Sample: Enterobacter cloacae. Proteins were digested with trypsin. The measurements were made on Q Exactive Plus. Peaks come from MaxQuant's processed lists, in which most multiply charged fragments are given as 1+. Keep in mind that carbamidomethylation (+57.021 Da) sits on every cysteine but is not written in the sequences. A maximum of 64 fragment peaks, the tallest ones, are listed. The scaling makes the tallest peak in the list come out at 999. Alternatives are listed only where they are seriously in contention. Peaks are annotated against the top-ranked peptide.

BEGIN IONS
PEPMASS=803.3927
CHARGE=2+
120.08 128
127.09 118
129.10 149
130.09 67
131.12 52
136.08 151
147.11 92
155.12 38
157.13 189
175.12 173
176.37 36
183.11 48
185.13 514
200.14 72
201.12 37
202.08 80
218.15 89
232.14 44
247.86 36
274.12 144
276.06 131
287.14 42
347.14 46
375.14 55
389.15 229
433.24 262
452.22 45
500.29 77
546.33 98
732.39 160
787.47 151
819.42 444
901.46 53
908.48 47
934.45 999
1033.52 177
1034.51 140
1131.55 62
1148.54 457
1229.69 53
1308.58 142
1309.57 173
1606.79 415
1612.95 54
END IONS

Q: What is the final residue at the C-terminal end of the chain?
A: Residue: lysine (K).

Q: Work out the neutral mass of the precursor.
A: The expression (m/z − 1.00728) × 2 evaluates to 1604.771 Da.

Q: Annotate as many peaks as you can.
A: 147.11 is y1 +K; 218.15 is y2 +A; 433.24 is y4 +SQ; 546.33 is y5 +I; 732.39 is y7 +GE; 819.42 is y8 +S; 934.45 is y9 +N[Deamidated]; 1033.52 is y10 +V; 1148.54 is y11 +D; 1308.58 is y12 +C; 185.13 is b2 +LA; 129.10 is y1-H2O; 130.09 is y1-NH3; 200.14 is y2-H2O; 201.12 is y2-NH3; 157.13 is a2; 274.12 is LC internal; 276.06 is CD internal; 375.14 is CDV internal; 389.15 is LCD internal

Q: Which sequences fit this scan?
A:
* LALCDVN[Deamidated]SGEISQAK (prob. 99%)

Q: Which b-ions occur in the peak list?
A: b2.

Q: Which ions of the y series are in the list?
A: y1, y2, y4, y5, y7, y8, y9, y10, y11 and y12.